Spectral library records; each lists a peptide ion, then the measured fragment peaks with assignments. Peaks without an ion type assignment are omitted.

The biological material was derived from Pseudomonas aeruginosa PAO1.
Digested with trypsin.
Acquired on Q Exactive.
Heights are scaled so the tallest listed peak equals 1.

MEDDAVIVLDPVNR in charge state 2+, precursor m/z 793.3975
175.119,0.04 y1 | 231.061,0.02 internal DD | 233.096,0.04 a2 | 261.091,0.13 b2 | 286.142,0.04 internal DAV | 302.098,0.13 internal DDA | 342.092,0.03 internal EDD-H2O | 360.104,0.03 internal EDD
376.117,0.07 b3 | 401.167,0.11 internal DDAV | 431.142,0.04 internal EDDA | 468.256,0.03 y4-NH3 | 485.283,1.00 y4 | 491.144,0.08 b4 | 534.188,0.03 a5 | 562.180,0.08 b5
583.286,0.03 y5-NH3 | 600.310,0.10 y5 | 633.259,0.04 a6 | 661.250,0.07 b6 | 713.394,0.14 y6 | 812.464,0.31 y7 | 925.547,0.37 y8 | 1024.619,0.14 y9
1095.652,0.03 y10 | 1325.710,0.03 y12
Estimated confidence: 99%

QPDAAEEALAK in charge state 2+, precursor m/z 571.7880
159.076,0.22 internal DA-CO | 187.070,0.12 internal DA | 200.139,0.07 y2-H2O | 201.086,0.11 internal AE | 208.108,0.31 b2-H2O | 209.092,0.72 b2-NH3 | 213.086,0.07 internal PD | 218.150,0.53 y2
231.097,0.08 internal EE-CO | 259.093,0.09 internal EE | 312.119,0.07 internal AEE-H2O | 323.137,0.08 b3-H2O | 324.118,1.00 b3-NH3 | 330.131,0.13 internal AEE | 331.233,0.12 y3 | 395.157,0.49 b4-NH3
402.270,0.14 y4 | 466.196,0.07 b5-NH3 | 531.318,0.14 y5 | 562.783,0.72 prec-H2O(2+) | 660.360,0.41 y6 | 723.289,0.12 b7-H2O | 731.393,0.51 y7 | 794.334,0.48 b8-H2O
907.419,0.32 b9-H2O | 917.456,0.25 y9
Estimated confidence: 99%

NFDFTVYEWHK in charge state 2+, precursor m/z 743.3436
159.091,0.04 Imm-W | 173.128,0.05 internal TV-CO | 201.123,0.05 internal TV | 234.123,1.00 a2 | 235.107,0.16 internal FD-CO | 245.092,0.25 b2-NH3 | 262.119,0.48 b2 | 263.100,0.09 internal FD
266.161,0.26 y2-H2O | 284.171,0.38 y2 | 293.113,0.05 internal YE | 324.145,0.17 internal WH | 360.116,0.05 b3-NH3 | 377.144,0.40 b3 | 470.255,0.24 y3 | 762.355,0.37 y5
861.417,0.25 y6 | 962.473,0.24 y7 | 1109.536,0.09 y8 | 1110.543,0.10 y8 M+1 | 1224.567,0.26 y9
Estimated confidence: 99%

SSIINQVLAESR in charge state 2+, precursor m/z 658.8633
175.119,0.42 y1 | 201.123,0.14 internal SI | 262.150,0.17 y2 | 270.144,0.47 b3-H2O | 288.155,0.11 b3 | 462.231,0.15 y4 | 575.312,0.32 y5 | 674.381,0.54 y6
802.447,0.30 y7 | 916.481,1.00 y8 | 1029.575,0.32 y9
Estimated confidence: 99%